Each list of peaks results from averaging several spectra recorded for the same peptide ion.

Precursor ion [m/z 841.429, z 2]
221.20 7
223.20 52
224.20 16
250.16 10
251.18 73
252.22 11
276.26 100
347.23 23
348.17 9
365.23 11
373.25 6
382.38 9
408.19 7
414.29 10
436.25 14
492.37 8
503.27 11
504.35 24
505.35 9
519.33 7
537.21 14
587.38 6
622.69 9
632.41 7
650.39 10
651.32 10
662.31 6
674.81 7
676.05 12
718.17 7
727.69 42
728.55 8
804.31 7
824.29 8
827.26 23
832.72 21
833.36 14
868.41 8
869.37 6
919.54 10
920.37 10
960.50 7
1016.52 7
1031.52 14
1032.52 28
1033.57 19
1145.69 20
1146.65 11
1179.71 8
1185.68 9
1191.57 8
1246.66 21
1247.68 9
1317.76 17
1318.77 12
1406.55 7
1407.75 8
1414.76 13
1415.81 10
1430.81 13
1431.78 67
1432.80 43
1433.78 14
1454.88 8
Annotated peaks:
276.26  y2
503.27  y4
804.31  y7
919.54  y8
1032.52  y9
1145.69  y10
1246.66  y11
1317.76  y12
1431.78  y13
251.18  b2
365.23  b3
436.25  b4
537.21  b5
650.39  b6
382.38  b7++
504.35  b9++
1179.71  b11
373.25  y3-NH3
1414.76  y13-NH3
347.23  b3-H2O
519.33  b5-H2O
632.41  b6-H2O
223.20  a2
408.19  a4
832.72  p-H2O++
1033.57  y9 iso1
1146.65  y10 iso1
1247.68  y11 iso1
1318.77  y12 iso1
1415.81  y13-NH3 iso1
1432.80  y13 iso1
Top candidate: HLNATIIN(deam)EGDINTR
Match probability: 0.55
Other possibilities: HLNATIINEGDIN(deam)TR (0.45)
The fragments leave the site open.
Taxon: Escherichia coli

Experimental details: The sample is from Escherichia coli. The method of fragmentation was HCD. Fragment tolerance: 0.5 m/z.